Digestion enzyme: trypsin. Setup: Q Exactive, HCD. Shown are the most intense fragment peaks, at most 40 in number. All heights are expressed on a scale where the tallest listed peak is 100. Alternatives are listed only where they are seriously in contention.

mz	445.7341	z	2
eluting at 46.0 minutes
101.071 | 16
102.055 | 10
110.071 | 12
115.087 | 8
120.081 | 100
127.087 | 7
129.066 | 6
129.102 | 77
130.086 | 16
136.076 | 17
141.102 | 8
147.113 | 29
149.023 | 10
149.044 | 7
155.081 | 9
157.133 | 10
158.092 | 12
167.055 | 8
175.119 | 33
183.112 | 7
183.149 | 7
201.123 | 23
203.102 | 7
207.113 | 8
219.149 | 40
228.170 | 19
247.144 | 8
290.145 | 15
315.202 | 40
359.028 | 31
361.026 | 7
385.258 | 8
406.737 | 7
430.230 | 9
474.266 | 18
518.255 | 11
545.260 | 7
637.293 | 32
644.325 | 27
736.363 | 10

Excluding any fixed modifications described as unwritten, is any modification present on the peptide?
None.

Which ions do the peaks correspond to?
F immonium = 120.08, y1-H2O+ = 129.10, a2+ = 219.15, y3+ = 315.20, y1+ = 147.11, y6+ = 644.33, y2-NH3+ = 201.12, y1-NH3+ = 130.09, y4+ = 430.23, b2+ = 247.14, y5+ = 545.26

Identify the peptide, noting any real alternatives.
FVVDDPAK
Confidence: very high
Not ruled out: -

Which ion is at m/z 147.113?
The ion observed at m/z 147.113 is y1+. It represents the last residue (K), charge 1+.

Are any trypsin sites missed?
No site was missed.

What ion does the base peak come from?
The peak at m/z 120.081 is the ion F immonium, which here means the immonium ion of phenylalanine.

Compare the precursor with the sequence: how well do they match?
The m/z should be 445.7345 in theory, so the error is -1.0 ppm.